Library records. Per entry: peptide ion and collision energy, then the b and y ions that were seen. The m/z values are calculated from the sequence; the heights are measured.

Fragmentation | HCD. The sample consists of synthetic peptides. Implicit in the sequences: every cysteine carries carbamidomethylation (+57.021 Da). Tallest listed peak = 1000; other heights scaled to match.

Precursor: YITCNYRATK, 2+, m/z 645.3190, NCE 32
147.113 = 120 y1;
248.160 = 30 y2;
277.155 = 240 b2;
319.198 = 30 y3;
378.202 = 80 b3;
456.721 = 60 y7 2+;
475.299 = 30 y4;
507.245 = 510 y8 2+;
563.787 = 120 y9 2+;
638.362 = 70 y5;
752.405 = 150 y6;
912.436 = 260 y7;
971.440 = 30 b7;
1013.483 = 1000 y8;
1126.567 = 50 y9;
1143.525 = 40 b9

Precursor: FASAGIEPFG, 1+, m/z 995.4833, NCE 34
219.113 = 180 b2;
223.108 = 830 y2;
306.145 = 190 b3;
320.160 = 1000 y3;
377.182 = 40 b4;
434.203 = 240 b5;
449.203 = 90 y4;
547.287 = 60 b6;
676.330 = 30 b7

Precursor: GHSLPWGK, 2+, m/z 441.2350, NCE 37
147.113 = 200 y1;
195.088 = 1000 b2;
204.134 = 590 y2;
282.120 = 370 b3;
390.214 = 320 y3;
395.204 = 100 b4;
412.724 = 20 y7 2+;
487.266 = 680 y4;
492.257 = 10 b5;
600.350 = 40 y5;
687.382 = 80 y6

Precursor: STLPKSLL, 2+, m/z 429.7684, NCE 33
132.102 = 160 y1;
189.087 = 320 b2;
245.186 = 20 y2;
279.186 = 100 y5 2+;
332.218 = 30 y3;
335.729 = 20 y6 2+;
460.313 = 180 y4;
527.319 = 10 b5;
557.366 = 1000 y5;
614.351 = 50 b6;
670.450 = 200 y6;
727.435 = 30 b7

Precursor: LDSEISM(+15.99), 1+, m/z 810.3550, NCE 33
166.053 = 510 y1;
229.118 = 360 b2;
253.085 = 1000 y2;
316.150 = 290 b3;
366.169 = 180 y3;
445.193 = 710 b4;
558.277 = 130 b5